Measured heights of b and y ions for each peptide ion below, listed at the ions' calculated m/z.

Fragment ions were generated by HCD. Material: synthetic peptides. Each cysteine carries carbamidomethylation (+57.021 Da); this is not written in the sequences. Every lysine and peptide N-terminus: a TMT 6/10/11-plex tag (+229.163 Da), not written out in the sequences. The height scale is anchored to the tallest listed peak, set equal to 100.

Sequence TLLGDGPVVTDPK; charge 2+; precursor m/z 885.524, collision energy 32
```text
{473.328, 100} y2
{1297.720, 35} b11
{729.434, 30} b5
{1041.614, 11} y8
{557.386, 10} b3
{444.302, 9} b2
{331.218, 5} b1
{786.456, 5} b6
{1081.646, 5} b9
{689.403, 4} y4
{982.577, 4} b8
{1213.663, 4} y10
{376.276, 3} y1
{588.355, 3} y3
{614.407, 3} b4
{788.472, 2} y5
{984.593, 2} y7
{1182.693, 2} b10
{1326.747, 2} y11
```

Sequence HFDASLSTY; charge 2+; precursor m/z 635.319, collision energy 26
```text
{900.478, 100} b6
{787.394, 92} b5
{987.510, 61} b7
{283.129, 57} y2
{394.200, 56} b5++
{182.081, 34} y1
{494.258, 27} b7++
{700.362, 25} b4
{629.324, 22} b3
{350.684, 19} b4++
{450.742, 15} b6++
{370.161, 12} y3
{367.229, 9} b1
{544.782, 9} b8++
{514.298, 6} b2
{1088.557, 6} b8
```

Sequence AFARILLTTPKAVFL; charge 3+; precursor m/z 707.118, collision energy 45
```text
{338.211, 100} b4++
{448.276, 94} b2
{301.207, 79} b1
{519.313, 67} b3
{903.586, 67} y6
{657.411, 55} b10++
{608.884, 42} b9++
{1331.850, 42} y10
{279.170, 33} y2
{449.276, 30} y4
{451.295, 30} b6++
{666.429, 27} y10++
{806.534, 27} y5
{1216.761, 27} b9
{558.361, 24} b8++
{507.837, 21} b7++
{675.414, 21} b4
{1014.666, 21} b7
{901.582, 18} b6
{132.102, 15} y1
```

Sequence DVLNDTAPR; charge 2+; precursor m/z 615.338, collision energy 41
```text
{444.257, 100} y4
{786.410, 49} y7
{345.197, 36} b1
{557.350, 21} b3
{885.479, 17} y8
{272.172, 16} y2
{175.119, 13} y1
{671.393, 12} b4
{887.467, 10} b6
{343.209, 7} y3
{958.504, 5} b7
{673.326, 4} y6
{559.283, 3} y5
{393.709, 2} y7++
```

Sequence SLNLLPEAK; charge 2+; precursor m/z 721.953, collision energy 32
```text
{673.408, 100} y4
{770.497, 60} b5
{657.413, 46} b4
{544.329, 27} b3
{447.313, 20} y2
{786.492, 20} y5
{317.202, 14} b1
{376.276, 11} y1
{430.286, 11} b2
{1013.619, 8} y7
{996.593, 7} b7
{899.576, 6} y6
{1126.703, 4} y8
{576.355, 3} y3
{1067.630, 3} b8
```